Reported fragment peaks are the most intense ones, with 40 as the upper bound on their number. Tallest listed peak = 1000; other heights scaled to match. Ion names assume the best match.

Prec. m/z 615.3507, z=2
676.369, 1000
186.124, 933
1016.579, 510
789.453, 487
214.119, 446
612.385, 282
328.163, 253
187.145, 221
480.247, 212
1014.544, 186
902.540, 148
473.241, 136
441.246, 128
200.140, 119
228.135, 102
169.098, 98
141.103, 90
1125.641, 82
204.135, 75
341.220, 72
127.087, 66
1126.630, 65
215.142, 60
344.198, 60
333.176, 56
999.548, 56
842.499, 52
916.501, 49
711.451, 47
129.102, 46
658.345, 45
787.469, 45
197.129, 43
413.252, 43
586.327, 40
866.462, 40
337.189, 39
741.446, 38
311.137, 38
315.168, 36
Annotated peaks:
  204.135 y2 +GK
  333.176 y3 +E
  480.247 y4 +F
  676.369 y6 +PV
  789.453 y7 +L
  902.540 y8 +I
  1016.579 y9 +N
  214.119 b2 +NV
  328.163 b3 +N
  441.246 b4 +I
  129.102 y1-H2O
  315.168 y3-H2O
  999.548 y9-NH3
  311.137 b3-NH3
  186.124 a2
  413.252 a4
  197.129 int(PV)
  200.140 int(NI-CO)
  228.135 int(NI)
  341.220 int(NIL)
  344.198 int(PVF)
  473.241 int(PVFE)
Candidates, best first:
- NVNILPVFEGK [99%]
Modifications: none; Molecular formula: C57H92N14O16; Bond coverage: 7 of 10; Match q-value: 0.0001; Order not shown by the fragments: N1-V2, P6-V7, G10-K11
Further peaks fit a co-eluting peptide: TLGDMVPILNR/2 at m/z 614.84, with y5 612.385, y6 711.451, y7 842.499, y9 1014.544

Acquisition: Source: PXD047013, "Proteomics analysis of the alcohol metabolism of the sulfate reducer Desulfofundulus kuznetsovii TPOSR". This sample is of Desulfofundulus sp. TPOSR origin. Sample details: strain: TPOSR (DSM 110707); genome: GCF_011393055.1; material: cells; treatment: lactate (20 mM) as electron donor; time: mid-exponential phase. Protein cleavage by trypsin. Instrument and fragmentation method: Orbitrap Exploris 480, HCD.